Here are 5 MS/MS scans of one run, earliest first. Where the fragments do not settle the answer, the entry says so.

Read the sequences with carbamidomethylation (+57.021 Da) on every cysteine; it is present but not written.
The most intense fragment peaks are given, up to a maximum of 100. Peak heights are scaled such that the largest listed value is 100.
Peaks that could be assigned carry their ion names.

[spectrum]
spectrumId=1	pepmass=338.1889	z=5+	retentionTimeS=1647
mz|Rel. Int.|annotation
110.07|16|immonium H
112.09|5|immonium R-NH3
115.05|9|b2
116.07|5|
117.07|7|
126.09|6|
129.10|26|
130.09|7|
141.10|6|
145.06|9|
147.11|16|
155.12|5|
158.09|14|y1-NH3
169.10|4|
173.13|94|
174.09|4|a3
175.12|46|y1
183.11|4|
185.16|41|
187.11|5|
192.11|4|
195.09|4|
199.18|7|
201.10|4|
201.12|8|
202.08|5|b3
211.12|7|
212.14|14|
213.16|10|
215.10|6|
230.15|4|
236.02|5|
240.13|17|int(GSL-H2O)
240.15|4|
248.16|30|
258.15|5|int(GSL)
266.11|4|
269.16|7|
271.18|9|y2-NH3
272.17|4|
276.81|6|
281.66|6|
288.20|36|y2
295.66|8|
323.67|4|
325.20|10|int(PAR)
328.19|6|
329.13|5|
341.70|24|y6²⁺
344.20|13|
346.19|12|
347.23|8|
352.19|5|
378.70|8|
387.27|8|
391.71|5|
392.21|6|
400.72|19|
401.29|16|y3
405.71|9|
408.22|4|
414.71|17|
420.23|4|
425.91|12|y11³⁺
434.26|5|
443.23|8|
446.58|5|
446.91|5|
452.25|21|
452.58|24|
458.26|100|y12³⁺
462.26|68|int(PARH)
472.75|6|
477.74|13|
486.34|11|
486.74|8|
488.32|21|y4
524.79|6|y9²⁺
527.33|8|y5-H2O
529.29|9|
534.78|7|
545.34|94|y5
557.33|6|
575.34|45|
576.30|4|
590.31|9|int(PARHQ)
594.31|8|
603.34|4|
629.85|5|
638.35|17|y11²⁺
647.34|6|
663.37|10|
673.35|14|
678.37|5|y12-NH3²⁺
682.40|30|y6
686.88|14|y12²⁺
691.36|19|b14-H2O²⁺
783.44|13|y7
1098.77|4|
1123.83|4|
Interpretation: GGSLPARHQTHGSLLR [99%]
PTMs: none | Chemical formula: C71H119N27O21 | Protein match: Basement membrane-specific heparan sulfate proteoglycan core protein (HSPG2, P98160) | Measured neutral mass: 1685.908 Da | Residues the ladder does not order: A6-R7, H8-Q9

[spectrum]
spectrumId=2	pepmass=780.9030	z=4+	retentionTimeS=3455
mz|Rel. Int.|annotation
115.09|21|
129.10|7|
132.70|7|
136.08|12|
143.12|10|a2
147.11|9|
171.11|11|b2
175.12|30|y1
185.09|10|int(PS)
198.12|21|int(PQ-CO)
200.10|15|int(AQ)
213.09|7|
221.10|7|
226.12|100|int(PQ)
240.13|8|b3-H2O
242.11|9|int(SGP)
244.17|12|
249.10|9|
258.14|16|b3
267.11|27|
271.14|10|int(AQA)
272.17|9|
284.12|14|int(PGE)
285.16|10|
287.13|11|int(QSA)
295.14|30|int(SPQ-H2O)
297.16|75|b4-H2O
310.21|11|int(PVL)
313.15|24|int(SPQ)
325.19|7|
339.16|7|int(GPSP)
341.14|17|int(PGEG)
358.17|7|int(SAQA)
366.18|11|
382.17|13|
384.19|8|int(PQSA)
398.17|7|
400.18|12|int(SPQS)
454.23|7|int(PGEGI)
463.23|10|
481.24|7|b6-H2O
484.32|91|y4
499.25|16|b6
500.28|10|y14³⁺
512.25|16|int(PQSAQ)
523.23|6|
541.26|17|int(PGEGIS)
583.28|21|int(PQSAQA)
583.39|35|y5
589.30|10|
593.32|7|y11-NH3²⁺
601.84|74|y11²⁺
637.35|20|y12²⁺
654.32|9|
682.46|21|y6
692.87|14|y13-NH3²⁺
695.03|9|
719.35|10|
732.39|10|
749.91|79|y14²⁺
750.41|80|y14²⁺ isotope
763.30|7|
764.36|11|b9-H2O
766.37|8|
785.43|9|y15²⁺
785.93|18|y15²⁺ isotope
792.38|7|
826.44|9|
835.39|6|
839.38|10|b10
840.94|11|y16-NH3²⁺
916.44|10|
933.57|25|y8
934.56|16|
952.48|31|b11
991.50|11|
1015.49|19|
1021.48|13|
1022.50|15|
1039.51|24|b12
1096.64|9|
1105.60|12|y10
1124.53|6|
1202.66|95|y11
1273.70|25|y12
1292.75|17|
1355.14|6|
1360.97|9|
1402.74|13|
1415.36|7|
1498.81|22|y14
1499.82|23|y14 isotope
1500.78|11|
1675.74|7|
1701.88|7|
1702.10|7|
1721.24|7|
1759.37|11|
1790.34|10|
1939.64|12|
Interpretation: VASGPSPGEGISPQSAQAPQAPGDNHVVPVLR via the M+1 peak [90%]
PTMs: none | Chemical formula: C134H215N41O45 | Protein match: Major vault protein (MVP, Q14764) | Measured neutral mass: 3119.583 Da (M+1 peak) | Residues the ladder does not order: V1-A2, G4-S6, P7-G10, P13-Q17, P19-Q20, G23-D24, N25-H26, P29-L31

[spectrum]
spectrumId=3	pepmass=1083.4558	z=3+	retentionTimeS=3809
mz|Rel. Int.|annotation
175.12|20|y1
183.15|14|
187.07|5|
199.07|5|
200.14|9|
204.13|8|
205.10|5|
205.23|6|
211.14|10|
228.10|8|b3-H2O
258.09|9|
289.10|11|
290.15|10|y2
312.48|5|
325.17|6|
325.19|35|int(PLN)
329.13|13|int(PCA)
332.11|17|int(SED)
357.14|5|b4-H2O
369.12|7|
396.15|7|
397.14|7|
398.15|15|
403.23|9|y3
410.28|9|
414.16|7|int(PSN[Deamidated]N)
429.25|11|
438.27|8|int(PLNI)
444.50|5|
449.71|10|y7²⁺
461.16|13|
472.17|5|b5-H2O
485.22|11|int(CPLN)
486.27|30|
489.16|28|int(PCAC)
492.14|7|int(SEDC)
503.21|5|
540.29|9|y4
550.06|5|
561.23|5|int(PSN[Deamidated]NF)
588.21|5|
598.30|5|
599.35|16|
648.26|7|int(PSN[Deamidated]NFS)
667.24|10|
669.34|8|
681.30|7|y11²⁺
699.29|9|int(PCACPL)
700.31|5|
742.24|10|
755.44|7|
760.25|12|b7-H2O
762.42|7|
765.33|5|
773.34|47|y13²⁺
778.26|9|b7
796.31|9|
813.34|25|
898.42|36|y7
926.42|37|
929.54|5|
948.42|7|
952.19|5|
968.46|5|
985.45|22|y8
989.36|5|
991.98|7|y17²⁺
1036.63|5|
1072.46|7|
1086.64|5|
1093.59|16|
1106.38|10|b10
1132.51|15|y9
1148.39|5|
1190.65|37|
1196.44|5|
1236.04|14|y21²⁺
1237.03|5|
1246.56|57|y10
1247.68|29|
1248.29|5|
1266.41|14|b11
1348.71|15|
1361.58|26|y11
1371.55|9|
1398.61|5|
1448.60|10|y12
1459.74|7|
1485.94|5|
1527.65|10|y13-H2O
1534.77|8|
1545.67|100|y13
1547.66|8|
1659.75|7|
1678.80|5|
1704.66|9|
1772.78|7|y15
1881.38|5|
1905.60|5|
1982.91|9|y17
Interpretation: GTSEDCQPCACPLNIPSN[Deamidated]NFSPTCHLDR [95%]
PTMs: deamidation on N18 | Chemical formula: C131H202N40O49S4 | Protein match: Laminin subunit alpha-2 (LAMA2, P24043) | Measured neutral mass: 3247.346 Da | Residues the ladder does not order: G1-Q7, P8-A10, P12-L13, N14-I15, P22-C24

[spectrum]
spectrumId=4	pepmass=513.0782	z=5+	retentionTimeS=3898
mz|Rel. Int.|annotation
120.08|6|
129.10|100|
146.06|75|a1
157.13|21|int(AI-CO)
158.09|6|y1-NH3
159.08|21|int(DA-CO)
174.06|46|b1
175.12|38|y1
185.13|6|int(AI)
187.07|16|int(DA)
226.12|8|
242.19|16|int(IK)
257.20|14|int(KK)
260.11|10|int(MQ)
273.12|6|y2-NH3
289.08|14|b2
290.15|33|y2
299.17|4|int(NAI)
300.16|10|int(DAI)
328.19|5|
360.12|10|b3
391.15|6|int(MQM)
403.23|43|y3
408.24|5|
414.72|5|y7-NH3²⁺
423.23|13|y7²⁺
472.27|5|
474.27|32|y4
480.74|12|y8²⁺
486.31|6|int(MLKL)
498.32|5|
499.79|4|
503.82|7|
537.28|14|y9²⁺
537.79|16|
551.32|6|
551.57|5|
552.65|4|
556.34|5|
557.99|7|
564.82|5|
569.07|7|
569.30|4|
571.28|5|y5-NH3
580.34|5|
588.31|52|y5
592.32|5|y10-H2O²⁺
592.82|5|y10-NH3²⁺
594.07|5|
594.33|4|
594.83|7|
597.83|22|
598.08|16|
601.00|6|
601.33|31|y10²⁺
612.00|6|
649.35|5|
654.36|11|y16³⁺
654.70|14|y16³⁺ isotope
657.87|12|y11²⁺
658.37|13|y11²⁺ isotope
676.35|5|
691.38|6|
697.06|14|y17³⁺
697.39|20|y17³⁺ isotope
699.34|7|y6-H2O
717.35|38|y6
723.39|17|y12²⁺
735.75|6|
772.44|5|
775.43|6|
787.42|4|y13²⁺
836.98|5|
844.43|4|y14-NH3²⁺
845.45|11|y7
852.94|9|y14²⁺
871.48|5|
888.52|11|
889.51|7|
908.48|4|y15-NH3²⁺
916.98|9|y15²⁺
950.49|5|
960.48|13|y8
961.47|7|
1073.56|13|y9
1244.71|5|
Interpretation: [Acetyl]-MDAIKKKMQMLKLDKENAIDR [50%] or [Acetyl]-MDAIKKKMQMLKLDKENALDR [50%]
Mass alone cannot separate the I and L versions.
Measured neutral mass: 2560.355 Da

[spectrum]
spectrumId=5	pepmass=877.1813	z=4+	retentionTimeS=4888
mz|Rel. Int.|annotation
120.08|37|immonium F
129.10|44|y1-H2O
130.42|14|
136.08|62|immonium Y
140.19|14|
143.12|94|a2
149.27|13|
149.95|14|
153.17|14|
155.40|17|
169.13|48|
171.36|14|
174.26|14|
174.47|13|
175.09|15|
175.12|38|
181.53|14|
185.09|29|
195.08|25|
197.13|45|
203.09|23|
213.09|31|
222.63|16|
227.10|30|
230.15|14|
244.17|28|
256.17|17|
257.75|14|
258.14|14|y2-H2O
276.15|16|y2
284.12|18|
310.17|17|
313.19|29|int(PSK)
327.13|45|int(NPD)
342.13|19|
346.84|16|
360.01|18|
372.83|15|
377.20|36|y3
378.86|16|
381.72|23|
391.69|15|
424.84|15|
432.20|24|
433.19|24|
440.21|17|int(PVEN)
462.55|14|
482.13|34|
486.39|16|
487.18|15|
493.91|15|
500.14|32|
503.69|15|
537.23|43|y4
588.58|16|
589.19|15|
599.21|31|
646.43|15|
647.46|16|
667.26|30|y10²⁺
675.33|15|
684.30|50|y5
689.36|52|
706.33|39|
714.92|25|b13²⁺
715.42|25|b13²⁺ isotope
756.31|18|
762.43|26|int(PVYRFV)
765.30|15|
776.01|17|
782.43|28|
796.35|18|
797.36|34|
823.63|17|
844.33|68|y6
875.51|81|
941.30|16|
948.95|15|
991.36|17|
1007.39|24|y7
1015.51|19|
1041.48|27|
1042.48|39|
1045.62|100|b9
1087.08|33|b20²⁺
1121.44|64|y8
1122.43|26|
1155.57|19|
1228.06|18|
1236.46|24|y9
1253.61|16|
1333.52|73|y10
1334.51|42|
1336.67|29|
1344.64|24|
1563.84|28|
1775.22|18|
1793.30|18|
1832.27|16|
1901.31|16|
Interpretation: GIPVYRFVLPSKAFASPVENPDNYCFCTEK [90%]
PTMs: only the fixed ones | Chemical formula: C160H237N39O46S2 | Protein match: Platelet glycoprotein 4 (CD36, P16671) | Measured neutral mass: 3504.696 Da | Residues the ladder does not order: G1-L9, P10-A13, F14-N20, E29-K30

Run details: Organism of origin: Homo sapiens. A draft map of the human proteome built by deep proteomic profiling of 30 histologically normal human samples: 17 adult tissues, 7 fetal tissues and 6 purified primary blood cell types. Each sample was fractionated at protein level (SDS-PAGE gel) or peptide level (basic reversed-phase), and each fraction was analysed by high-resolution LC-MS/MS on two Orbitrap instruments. Recorded for this sample: clinical group: histologically normal; time: adult; material: gallbladder; extract: basic reversed-phase peptide fractionation; method: basic reversed-phase fractionation, LTQ Orbitrap Elite; fraction: 07. Cleavage enzyme: trypsin. Peptide fragmentation: HCD.